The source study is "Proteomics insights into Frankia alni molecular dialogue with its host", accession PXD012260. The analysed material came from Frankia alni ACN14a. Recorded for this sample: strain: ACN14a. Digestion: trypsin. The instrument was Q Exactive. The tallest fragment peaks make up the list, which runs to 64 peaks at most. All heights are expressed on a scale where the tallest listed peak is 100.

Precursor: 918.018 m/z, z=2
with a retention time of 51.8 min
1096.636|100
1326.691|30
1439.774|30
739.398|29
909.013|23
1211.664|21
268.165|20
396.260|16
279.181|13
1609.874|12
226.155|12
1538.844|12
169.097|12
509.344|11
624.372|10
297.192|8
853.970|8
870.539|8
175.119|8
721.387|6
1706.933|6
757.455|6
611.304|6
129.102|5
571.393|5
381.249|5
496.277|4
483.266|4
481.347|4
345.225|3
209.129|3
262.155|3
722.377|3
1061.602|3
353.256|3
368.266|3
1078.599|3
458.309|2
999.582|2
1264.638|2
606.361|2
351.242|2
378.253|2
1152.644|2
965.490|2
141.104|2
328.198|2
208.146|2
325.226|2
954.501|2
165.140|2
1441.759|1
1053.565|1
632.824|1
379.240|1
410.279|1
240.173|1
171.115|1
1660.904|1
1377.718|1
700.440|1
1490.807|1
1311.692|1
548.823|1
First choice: KPAVIDDPELGEIIAVR, confident, 99%
Calculated mass: 1834.0200 Da | Matched intensity: 92% | Backbone bonds with an ion: 15 of 16 | Protein's organism: Frankia alni
What each peak is:
mz,ion
141.10,PA-CO internal
169.10,PA internal
171.12,AV internal
175.12,y1
208.15,b2-H2O
209.13,b2-NH3
226.16,b2
268.17,PAV internal
279.18,b3-H2O
297.19,b3
328.20,y3-NH3
345.23,y3
368.27,a4
378.25,b4-H2O
381.25,PAVI internal
396.26,b4
458.31,y4
481.35,a5
496.28,PAVID internal
509.34,b5
548.82,y10 2+
571.39,y5
606.36,b6-H2O
611.30,PAVIDD internal
624.37,b6
632.82,b12 2+
700.44,y6
721.39,b7-H2O
722.38,b7-NH3
739.40,b7
757.46,y7
853.97,y16 2+
870.54,y8
909.01,prec-H2O 2+
965.49,b9
999.58,y9
1096.64,y10
1211.66,y11
1264.64,b12
1326.69,y12
1377.72,b13
1439.77,y13
1490.81,b14
1538.84,y14
1609.87,y15
1660.90,b16
1706.93,y16